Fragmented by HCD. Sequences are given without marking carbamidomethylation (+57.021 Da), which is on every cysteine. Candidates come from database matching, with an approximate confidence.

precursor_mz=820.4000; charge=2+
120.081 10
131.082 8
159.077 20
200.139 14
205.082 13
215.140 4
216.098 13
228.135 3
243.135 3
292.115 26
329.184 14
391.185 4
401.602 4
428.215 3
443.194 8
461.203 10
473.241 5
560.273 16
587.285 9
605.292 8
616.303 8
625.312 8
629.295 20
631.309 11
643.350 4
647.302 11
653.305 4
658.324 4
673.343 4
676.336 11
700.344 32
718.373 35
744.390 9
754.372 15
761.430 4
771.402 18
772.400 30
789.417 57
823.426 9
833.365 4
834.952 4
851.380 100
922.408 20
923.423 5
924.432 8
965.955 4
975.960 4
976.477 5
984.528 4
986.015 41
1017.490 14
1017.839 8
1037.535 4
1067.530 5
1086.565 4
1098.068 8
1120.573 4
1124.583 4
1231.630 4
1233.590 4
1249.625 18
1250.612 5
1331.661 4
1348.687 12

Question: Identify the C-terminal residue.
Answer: Residue: aspartate (D).

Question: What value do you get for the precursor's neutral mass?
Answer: By the relation M = (m/z − 1.00728) × 2, M is 1638.785 Da.

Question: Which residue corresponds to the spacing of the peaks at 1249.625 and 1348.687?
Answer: Measured gap 99.062 versus residue mass 99.068: a match to valine (V).

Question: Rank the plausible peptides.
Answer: EIFTNLAPFSEVSAD
Probability correct: 99%

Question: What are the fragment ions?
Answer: {"y2": 205.082, "y3": 292.115, "y4": 391.185, "y8": 851.380, "y9": 922.408, "y12": 1250.612, "b2": 243.135, "b5": 605.292, "b6": 718.373, "b7": 789.417, "b10": 1120.573, "b11": 1249.625, "b12": 1348.687, "y8-H2O": 833.365, "y10-H2O": 1017.490, "b4-H2O": 473.241, "b5-H2O": 587.285, "b7-H2O": 771.402, "b7-NH3": 772.400, "b12-NH3": 1331.661, "a2": 215.140, "int. SA-CO": 131.082, "int. SA": 159.077, "int. NL-CO": 200.139, "int. TN": 216.098, "int. NL": 228.135, "int. TNL": 329.184, "int. PFSE": 461.203, "int. PFSEV": 560.273, "int. PFSEVS": 647.302, "imm(F)": 120.081}